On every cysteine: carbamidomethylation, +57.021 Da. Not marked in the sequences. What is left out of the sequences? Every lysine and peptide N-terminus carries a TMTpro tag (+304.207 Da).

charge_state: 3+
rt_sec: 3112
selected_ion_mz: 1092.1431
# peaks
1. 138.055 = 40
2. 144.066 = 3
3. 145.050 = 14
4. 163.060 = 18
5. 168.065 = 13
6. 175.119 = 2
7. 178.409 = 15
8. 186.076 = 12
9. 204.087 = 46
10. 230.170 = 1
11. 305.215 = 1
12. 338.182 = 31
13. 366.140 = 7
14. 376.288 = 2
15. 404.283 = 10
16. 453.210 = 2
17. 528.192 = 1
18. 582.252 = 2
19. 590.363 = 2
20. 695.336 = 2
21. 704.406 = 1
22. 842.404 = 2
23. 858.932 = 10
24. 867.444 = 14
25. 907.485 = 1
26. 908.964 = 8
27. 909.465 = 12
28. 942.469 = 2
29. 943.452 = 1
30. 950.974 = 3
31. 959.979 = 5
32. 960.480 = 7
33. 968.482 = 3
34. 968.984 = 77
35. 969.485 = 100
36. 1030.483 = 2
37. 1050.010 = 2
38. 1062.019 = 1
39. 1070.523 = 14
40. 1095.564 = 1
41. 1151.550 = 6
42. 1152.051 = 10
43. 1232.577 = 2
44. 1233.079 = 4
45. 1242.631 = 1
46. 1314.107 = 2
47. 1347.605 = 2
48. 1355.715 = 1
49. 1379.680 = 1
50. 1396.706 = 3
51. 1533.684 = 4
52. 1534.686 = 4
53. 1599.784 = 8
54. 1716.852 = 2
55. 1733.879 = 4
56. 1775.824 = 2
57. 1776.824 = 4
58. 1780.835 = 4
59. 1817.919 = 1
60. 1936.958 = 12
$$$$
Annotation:
175.119 → y1 +R
338.182 → y2 +Y
453.210 → y3 +D
582.252 → y4 +E
695.336 → y5 +I
842.404 → y6 +F
943.452 → y7 +T
1030.483 → y8 +S
404.283 → b1 +V
590.363 → b2 +W
704.406 → b3 +N
1396.706 → b9
1379.680 → b9-NH3
376.288 → a1
138.055 → ox HexNAc fragment
144.066 → ox HexNAc fragment
168.065 → ox HexNAc-2H2O
186.076 → ox HexNAc-H2O
204.087 → ox HexNAc
366.140 → ox HexHexNAc
528.192 → ox Hex2HexNAc
867.444 → Y0++
968.984 → Y1++
1070.523 → Y2++
1151.550 → Y3++
1232.577 → Y4++
1733.879 → Y0
1936.958 → Y1
305.215 → cleaved tag
969.485 → Y1++ isotope
1152.051 → Y3++ isotope
1233.079 → Y4++ isotope
Best match: VWN[Glycan:HexNAc2Hex7]STFIEDYR
Posterior probability: 90%
Chemical formula: C132[13C]7H213N19[15N]2O68
Calculated monoisotopic mass: 3273.4030 Da
Share of listed intensity explained: 76%
Cleavages seen: 10 of 10
From protein: Integrin alpha-3 (ITGA3, P26006)
Protein's organism: Homo sapiens
Observed mass: 3273.407 Da
Residues whose order the peaks leave open: none

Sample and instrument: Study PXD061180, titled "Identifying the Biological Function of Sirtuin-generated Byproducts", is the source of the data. Sample from Homo sapiens. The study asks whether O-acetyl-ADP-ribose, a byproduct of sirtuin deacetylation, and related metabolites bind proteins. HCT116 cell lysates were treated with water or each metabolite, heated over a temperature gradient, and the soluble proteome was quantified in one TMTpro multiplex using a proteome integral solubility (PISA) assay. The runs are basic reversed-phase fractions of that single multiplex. Sample details: strain: HCT116; material: cell lysate; extract: soluble fraction after 48-58 °C heat gradient; multiplexed treatments: water control, O-acetyl-ADP-ribose, ADP-ribose, nicotinamide, NAD, AMP (1 mM each). Proteolysis: trypsin. Fragmentation: HCD; instrument: Orbitrap Fusion Lumos.